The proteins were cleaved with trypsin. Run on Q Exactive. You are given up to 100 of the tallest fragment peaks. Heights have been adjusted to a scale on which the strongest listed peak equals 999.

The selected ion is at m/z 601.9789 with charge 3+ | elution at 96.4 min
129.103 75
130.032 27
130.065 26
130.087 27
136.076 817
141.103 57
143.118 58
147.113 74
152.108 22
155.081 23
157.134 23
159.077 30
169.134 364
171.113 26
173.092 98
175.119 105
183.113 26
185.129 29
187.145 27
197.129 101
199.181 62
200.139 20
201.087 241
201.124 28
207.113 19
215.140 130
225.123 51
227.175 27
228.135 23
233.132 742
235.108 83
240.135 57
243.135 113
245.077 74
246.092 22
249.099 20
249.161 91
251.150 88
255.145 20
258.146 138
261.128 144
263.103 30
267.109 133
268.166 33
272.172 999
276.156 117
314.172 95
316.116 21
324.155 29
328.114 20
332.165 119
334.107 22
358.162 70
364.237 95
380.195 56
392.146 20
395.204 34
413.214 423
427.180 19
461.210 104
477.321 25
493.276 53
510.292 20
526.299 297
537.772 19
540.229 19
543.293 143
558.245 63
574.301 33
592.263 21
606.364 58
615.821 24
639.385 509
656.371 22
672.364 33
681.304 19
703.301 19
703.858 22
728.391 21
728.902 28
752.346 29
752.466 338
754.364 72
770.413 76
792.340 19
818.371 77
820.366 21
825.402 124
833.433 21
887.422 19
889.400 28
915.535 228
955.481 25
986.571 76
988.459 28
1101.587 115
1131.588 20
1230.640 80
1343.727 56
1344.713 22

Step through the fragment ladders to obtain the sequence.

A precursor at m/z 601.9789 with charge 3+ means a neutral mass of 1802.915 Da.

The y ladder begins at 19.018 (water plus a proton) and is read from the C-terminus:
y1 147.113: +128.095 = K
y2 276.156: +129.043 = E
y3 413.214: +137.058 = H
y4 526.299: +113.085 = L/I
y5 639.385: +113.086 = L/I
y6 752.466: +113.081 = L/I
y7 915.535: +163.069 = Y
y8 986.571: +71.036 = A
y9 1101.587: +115.016 = D
y10 1230.640: +129.053 = E
y11 1343.727: +113.087 = L/I
Subtracting the last y ion from MH+: 460.20 = an open gap

b ladder, read from the N-terminal end, beginning with a proton (1.007):
b2 261.128: +260.121 = a gap that may be L/I + M(+15.99), or P + Y (this step gives no order)
b3 332.165: +71.037 = A
b4 461.210: +129.045 = E
b5 574.301: +113.091 = L/I
b7 818.371: +244.070 = a gap that may be D + E, or M(+15.99) + P (this step gives no order)
b8 889.400: +71.029 = A

Sequence with mass gaps: [gap 260.121]AELEDAYLLLHEK. Any L could be I.

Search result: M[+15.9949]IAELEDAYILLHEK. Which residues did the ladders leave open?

M[+15.9949]I weighs 260.119, for the gap of 260.121.
Whole peptide: calculated 1802.912 Da, measured 1802.915.

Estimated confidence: high
Fragment assignments: [(129.103, "y1-18"), (130.087, "y1-17"), (136.076, "immonium Y"), (147.113, "y1"), (157.134, "int IA-28"), (173.092, "int AE-28"), (185.129, "int IA"), (197.129, "b2-64"), (199.181, "int IL-28"), (201.087, "int AE"), (207.113, "y3^2"), (215.140, "int EL-28"), (225.123, "int EL-18"), (227.175, "int IL"), (233.132, "a2"), (235.108, "int AY"), (243.135, "int EL"), (245.077, "int ED"), (249.099, "int HE-18"), (251.150, "int LH"), (255.145, "y4-17^2"), (258.146, "y2-18"), (261.128, "b2"), (267.109, "int HE"), (268.166, "b3-64"), (276.156, "y2"), (314.172, "int IAE"), (316.116, "int EDA"), (332.165, "b3"), (358.162, "int LED"), (364.237, "int LLH"), (380.195, "int LHE"), (395.204, "y3-18"), (413.214, "y3"), (461.210, "b4"), (477.321, "int ILLH"), (493.276, "int LLHE"), (510.292, "b5-64"), (526.299, "y4"), (574.301, "b5"), (615.821, "y10^2"), (639.385, "y5"), (672.364, "y11^2"), (752.466, "y6"), (754.364, "b7-64"), (818.371, "b7"), (825.402, "b8-64"), (889.400, "b8"), (915.535, "y7"), (986.571, "y8"), (988.459, "b9-64"), (1101.587, "y9"), (1230.640, "y10"), (1343.727, "y11")]